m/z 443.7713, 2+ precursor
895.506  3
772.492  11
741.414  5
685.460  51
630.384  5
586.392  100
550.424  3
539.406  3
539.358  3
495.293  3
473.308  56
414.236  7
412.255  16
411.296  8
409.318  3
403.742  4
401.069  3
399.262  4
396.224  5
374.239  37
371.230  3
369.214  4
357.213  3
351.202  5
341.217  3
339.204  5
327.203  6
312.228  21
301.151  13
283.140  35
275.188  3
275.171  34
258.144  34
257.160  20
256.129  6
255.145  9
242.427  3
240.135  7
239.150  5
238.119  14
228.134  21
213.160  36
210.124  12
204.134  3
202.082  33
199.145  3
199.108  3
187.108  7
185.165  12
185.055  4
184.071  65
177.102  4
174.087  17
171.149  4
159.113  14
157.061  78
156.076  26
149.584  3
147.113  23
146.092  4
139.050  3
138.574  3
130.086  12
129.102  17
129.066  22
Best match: [Carbamidomethyl]-GSVIVVQK [0.80]
Precursor neutral mass: 885.528 Da
Peak annotations:
129.102  y1-H2O
130.086  y1-NH3
147.113  y1
159.113  internal-SV-CO
171.149  internal-VV-CO
174.087  a2
184.071  b2-H2O
185.165  internal-VI-CO
187.108  internal-SV
199.145  internal-VV
202.082  b2
213.160  internal-VI
228.134  internal-VQ
257.160  y2-H2O
258.144  y2-NH3
275.171  y2
283.140  b3-H2O
301.151  b3
312.228  internal-VIV
327.203  internal-VVQ
357.213  y3-NH3
374.239  y3
396.224  b4-H2O
399.262  internal-SVIV
411.296  internal-VIVV
414.236  b4
473.308  y4
495.293  b5-H2O
586.392  y5
685.460  y6
772.492  y7

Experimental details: Organism: Trichoplusia ni. The protease here was trypsin. Peptides were fragmented with HCD and the spectra were recorded on Orbitrap Exploris 480.